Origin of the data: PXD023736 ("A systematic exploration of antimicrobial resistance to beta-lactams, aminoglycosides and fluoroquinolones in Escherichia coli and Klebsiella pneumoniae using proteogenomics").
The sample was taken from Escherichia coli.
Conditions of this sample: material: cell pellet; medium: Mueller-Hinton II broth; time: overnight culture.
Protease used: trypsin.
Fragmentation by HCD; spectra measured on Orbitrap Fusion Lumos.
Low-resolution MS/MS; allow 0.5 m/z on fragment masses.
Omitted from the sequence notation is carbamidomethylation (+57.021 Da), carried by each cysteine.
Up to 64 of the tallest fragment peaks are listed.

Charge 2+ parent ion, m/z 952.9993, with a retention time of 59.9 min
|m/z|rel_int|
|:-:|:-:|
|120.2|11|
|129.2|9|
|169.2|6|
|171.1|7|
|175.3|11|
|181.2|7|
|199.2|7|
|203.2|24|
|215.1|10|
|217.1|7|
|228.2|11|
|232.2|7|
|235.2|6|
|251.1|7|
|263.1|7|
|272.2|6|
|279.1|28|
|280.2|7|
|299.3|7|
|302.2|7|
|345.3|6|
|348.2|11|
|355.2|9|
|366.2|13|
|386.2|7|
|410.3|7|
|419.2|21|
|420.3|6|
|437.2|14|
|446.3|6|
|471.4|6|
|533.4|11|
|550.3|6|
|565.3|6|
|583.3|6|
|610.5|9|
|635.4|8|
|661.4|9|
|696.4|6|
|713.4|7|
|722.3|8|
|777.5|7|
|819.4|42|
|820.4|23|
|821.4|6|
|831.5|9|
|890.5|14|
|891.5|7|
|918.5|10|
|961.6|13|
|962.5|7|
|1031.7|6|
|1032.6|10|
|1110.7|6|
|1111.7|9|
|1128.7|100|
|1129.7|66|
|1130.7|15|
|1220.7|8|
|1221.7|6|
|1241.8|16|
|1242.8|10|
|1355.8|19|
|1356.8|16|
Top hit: M(ox)MSALNLPLSGIQSTLGR
Chance of being right: 0.55
Next best: MM(ox)SALNLPLSGIQSTLGR 0.45
The peaks do not settle the modification site.
From protein: Hydrogenase-1 large chain (hyaB, P0ACD8); Taxon: Escherichia coli; Observed mass: 1903.984 Da
Assignments (top candidate):
175.3  y1
232.2  y2
345.3  y3
446.3  y4
533.4  y5
661.4  y6
831.5  y8
918.5  y9
1031.7  y10
1128.7  y11
1241.8  y12
1355.8  y13
279.1  b2
366.2  b3
437.2  b4
550.3  b5
777.5  b7
215.1  y2-NH3
1110.7  y11-H2O
1111.7  y11-NH3
348.2  b3-H2O
419.2  b4-H2O
120.2  a1
251.1  a2
420.3  b4-H2O iso1
1129.7  y11 iso1
1242.8  y12 iso1
1356.8  y13 iso1